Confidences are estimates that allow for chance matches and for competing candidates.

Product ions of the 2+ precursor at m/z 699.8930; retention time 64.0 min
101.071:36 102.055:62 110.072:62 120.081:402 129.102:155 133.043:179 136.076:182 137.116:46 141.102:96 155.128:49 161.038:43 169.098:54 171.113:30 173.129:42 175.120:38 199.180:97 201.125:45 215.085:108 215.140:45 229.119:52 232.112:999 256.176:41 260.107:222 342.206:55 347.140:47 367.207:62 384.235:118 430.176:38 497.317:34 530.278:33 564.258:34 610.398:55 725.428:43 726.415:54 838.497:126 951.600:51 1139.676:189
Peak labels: 155.128 y(1)+ | 256.176 y(2)+ | 384.235 y(3)+ | 497.317 y(4)+ | 610.398 y(5)+ | 725.428 y(6)+ | 951.600 y(8)+ | 1139.676 y(10)+ | 260.107 b(2)+ | 347.140 b(3)+ | 137.116 y(1)-H2O+ | 367.207 y(3)-NH3+ | 430.176 b(4)-H2O+ | 133.043 a(1)+ | 232.112 a(2)+ | 201.125 internal LD-CO | 215.140 internal TL | 229.119 internal LD | 342.206 internal LLD | 101.071 Imm-Q
Peptide: C(cam)VSTLLDLIQTK(+8)
Match confidence: firm, 99%
Mods: carbamidomethylation on C1 and a heavy SILAC label on K12
Calculated monoisotopic mass: 1397.7680 Da
Error: +2.5 ppm
Backbone bonds with an ion: 9 of 11
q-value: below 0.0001

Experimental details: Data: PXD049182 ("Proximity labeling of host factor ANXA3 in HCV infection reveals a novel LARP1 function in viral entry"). SILAC-labeled Huh7.5 cells, biotin labeling, streptavidin pull-down of mixed light/heavy lysates, SDS-PAGE and in-gel trypsin digestion; nanoAcquity C18 60 min gradient, Q Exactive DDA top15 HCD. Sample conditions: organism: Homo sapiens; hepatitis C virus; strain: Huh7.5; material: cell lysate streptavidin pull-down; extract: biotinylated proteins, streptavidin enrichment, in-gel trypsin digest. The digesting enzyme was trypsin. Mass spectrometer Q Exactive, fragmentation HCD.